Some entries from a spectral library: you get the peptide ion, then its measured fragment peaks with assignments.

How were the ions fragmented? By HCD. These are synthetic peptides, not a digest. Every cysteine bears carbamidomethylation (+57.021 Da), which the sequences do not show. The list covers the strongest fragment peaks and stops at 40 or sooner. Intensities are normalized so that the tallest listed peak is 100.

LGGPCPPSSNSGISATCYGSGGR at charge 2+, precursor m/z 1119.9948
(115.086,4);
(178.199,5);
(258.090,5) internal PC;
(315.112,5) internal GPC;
(342.214,7);
(376.193,4) y4;
(394.211,4);
(424.148,4);
(433.217,7) y5;
(457.219,6);
(485.219,5) b5;
(510.333,4);
(710.285,5);
(712.361,4);
(736.911,4);
(756.310,8) y7;
(829.374,5) y17++;
(857.358,9) y8;
(868.888,10) y18-H2O++;
(869.381,13) y18-NH3++;
(877.889,100) y18++;
(928.391,7) y9;
(1006.439,6) y20++;
(1015.432,21) y10;
(1125.217,5);
(1125.905,4);
(1128.502,4) y11;
(1168.205,4);
(1185.542,7) y12;
(1260.449,4);
(1272.576,9) y13;
(1315.465,4);
(1386.624,5) y14;
(1473.646,9) y15;
(1474.623,4);
(1560.682,5) y16;
(1565.533,4);
(1657.718,11) y17;
(1754.777,24) y18;
(1755.759,16)
Assignment confidence: firm

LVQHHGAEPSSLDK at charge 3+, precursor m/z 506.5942
(110.071,58) imm(H);
(129.102,31) y1-H2O;
(130.086,24) y1-NH3;
(147.113,32) y1;
(185.165,100) a2;
(213.159,15) b2;
(220.119,10);
(221.102,10);
(226.118,10);
(248.113,22);
(249.097,22);
(254.113,13) internal PSS-H2O;
(262.139,45) y2;
(266.124,22) internal QH;
(272.123,10) internal PSS;
(275.125,16) internal HH;
(365.192,15) internal VQH;
(375.224,12) y3;
(385.166,10);
(386.156,9);
(395.166,20) internal HGAE;
(403.182,16) internal QHH;
(443.178,10);
(462.253,17) y4;
(500.234,20) internal PSSLD;
(514.209,10);
(520.753,24) y10++;
(532.221,9);
(549.288,19) y5;
(571.763,11);
(589.278,9) y11++;
(628.329,8) y6-H2O;
(643.262,20);
(644.800,20) y12-NH3++;
(646.339,65) y6;
(759.358,12);
(846.421,8) y8;
(872.437,11) b8;
(903.441,36) y9;
(1040.497,32) y10
Assignment confidence: firm

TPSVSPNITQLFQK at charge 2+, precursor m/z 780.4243
(120.080,8) imm(F);
(147.113,10) y1;
(171.113,15) a2;
(199.107,25) b2;
(233.164,7);
(258.145,7) a3;
(266.150,8) internal PSV-H2O;
(268.129,18) b3-H2O;
(274.140,6) internal SVS;
(275.170,8) y2;
(284.160,7) internal PSV;
(286.139,17) b3;
(339.203,7);
(357.213,14) a4;
(367.197,32) b4-H2O;
(385.208,24) b4;
(397.208,6);
(422.239,16) y3;
(436.218,8);
(454.229,19) b5-H2O;
(472.238,38) b5;
(535.323,9) y4;
(544.810,18) y9++;
(588.324,10) y10++;
(667.374,6) internal PNITQL;
(729.900,40) y13++;
(764.433,18) y6;
(771.423,23) prec-H2O++;
(796.424,6) b8;
(877.515,6) y7;
(991.546,9) y8;
(1019.562,7);
(1025.520,6) b10;
(1088.607,100) y9;
(1138.609,7) b11;
(1175.641,93) y10;
(1274.696,14) y11;
(1275.721,6);
(1361.731,24) y12;
(1362.701,11)
Assignment confidence: firm

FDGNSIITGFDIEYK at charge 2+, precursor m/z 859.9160
(120.081,45) imm(F);
(129.102,10) y1-H2O;
(147.113,12) y1;
(235.108,19) a2;
(241.093,14) internal GNS-H2O;
(259.104,10) internal GNS;
(263.102,34) b2;
(287.098,11) internal DGN;
(310.176,37) y2;
(320.124,25) b3;
(327.166,10);
(354.177,9);
(356.119,16);
(374.130,9) internal DGNS;
(389.142,15);
(421.167,13);
(421.212,14) y3-H2O;
(434.167,13) b4;
(439.217,27) y3;
(442.194,10);
(458.168,14);
(469.203,9);
(476.177,13);
(486.161,12);
(503.188,18) b5-H2O;
(521.199,11) b5;
(534.254,22);
(552.303,27) y4;
(571.248,21);
(588.277,10);
(589.261,24);
(645.290,10);
(663.295,16);
(667.329,21) y5;
(814.388,10);
(871.418,55) y7;
(972.466,97) y8;
(1085.548,100) y9;
(1198.636,28) y10;
(1285.665,20) y11
Assignment confidence: firm